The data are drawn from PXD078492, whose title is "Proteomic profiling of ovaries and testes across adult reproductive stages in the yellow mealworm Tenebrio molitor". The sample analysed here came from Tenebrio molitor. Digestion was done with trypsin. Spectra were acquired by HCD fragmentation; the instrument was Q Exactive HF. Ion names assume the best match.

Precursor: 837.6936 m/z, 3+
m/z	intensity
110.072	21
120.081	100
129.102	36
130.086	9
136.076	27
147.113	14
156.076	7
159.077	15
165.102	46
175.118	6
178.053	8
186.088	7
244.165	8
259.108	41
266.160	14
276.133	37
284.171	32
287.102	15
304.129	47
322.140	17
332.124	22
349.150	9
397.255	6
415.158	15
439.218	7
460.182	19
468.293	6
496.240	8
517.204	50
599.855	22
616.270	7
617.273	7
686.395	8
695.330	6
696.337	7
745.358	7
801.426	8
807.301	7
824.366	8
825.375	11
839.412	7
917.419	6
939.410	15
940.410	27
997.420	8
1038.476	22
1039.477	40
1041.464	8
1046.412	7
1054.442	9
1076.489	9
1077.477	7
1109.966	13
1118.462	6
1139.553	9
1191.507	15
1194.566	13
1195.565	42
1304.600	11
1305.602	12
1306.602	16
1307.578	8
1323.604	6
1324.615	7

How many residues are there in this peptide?
The peptide is 21 residues long.

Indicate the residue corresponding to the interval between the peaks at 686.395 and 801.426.
With a residue mass of 115.027, aspartate (D) matches the gap of 115.031.

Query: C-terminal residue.
K (lysine).

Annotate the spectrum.
y1 = 147.113; y2 = 284.171; y3 = 397.255; y4 = 468.293; y6 = 686.395; y7 = 801.426; y9 = 1076.489; y10 = 1191.507; y11 = 1304.600; y13 2+ = 745.358; y18 2+ = 1054.442; y19 2+ = 1118.462; b2 = 276.133; y1-H2O = 129.102; y1-NH3 = 130.086; y2-H2O = 266.160; y19-NH3 2+ = 1109.966; b2-NH3 = 259.108; H immonium = 110.072; F immonium = 120.081; y11 isotope = 1305.602; y11 2nd isotope = 1306.602

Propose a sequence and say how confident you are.
FQQDC[+57.0215]NNDGKIDC[+57.0215]DDFAAIHK
Match confidence: 0.99

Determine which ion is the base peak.
The peak at m/z 120.081 belongs to F immonium, i.e. the immonium ion of phenylalanine.

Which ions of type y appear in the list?
y1, y2, y3, y4, y6, y7, y9, y10, y11, y13, y18 and y19.

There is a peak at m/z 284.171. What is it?
At m/z 284.171 the ion is y2, which denotes the last 2 residues (HK), charge 1+.

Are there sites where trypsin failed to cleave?
Total missed: 1 (after K10).